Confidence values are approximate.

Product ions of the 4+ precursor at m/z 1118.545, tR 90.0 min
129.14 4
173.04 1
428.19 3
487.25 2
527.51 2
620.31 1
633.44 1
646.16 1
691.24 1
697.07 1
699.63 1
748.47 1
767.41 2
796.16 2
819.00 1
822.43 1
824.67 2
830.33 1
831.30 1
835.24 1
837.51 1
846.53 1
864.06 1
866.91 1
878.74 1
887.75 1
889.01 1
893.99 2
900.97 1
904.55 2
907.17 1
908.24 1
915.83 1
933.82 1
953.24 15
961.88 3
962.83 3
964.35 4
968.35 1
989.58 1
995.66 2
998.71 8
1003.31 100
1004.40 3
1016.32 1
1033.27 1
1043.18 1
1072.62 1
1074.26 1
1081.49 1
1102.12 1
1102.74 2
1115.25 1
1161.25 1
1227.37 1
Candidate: LPFSNPAEFVSDVEFEPVSSASELFVQWNQYADRPIEAR (low)
Observed mass: 4470.151 Da
Assignments:
953.24 b17++

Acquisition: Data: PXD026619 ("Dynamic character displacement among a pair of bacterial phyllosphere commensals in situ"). The study's record names Rhizobium sp. Leaf68 and Sphingomonas sp. Leaf257. The proteins were cleaved with trypsin. Acquired on Orbitrap Fusion with HCD. Low-resolution MS/MS; allow 0.5 m/z on fragment masses.